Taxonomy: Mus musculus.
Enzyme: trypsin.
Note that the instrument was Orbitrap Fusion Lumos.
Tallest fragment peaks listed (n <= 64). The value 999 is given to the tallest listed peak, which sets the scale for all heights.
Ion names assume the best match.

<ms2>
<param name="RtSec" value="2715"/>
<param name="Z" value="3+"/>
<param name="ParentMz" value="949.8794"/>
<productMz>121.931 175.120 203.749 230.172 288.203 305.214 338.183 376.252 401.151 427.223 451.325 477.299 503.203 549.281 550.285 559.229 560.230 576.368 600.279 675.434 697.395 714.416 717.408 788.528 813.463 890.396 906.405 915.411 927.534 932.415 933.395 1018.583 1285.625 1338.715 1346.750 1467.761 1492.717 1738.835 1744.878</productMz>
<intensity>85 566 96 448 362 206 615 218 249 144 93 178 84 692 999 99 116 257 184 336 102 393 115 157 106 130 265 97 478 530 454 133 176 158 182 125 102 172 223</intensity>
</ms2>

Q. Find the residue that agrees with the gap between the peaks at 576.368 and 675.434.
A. The interval measures 99.066 and matches valine (V), residue mass 99.068.

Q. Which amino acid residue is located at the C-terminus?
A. R = arginine.

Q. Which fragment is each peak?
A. 175.12: y1 | 927.53: y8 | 714.42: y6 | 288.20: y2 | 675.43: b4 | 576.37: b3 | 376.25: b1 | 305.21: intact tag | 477.30: b2 | 1285.63: y11 | 788.53: b5 | 697.40: y6-NH3

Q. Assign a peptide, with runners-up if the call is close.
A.
1. [TMTpro]-ATVVLNIK[TMTpro]DENDNVPSIEIR | very strong

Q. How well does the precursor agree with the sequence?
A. The m/z calculates to 949.8739, so the error is +5.8 ppm.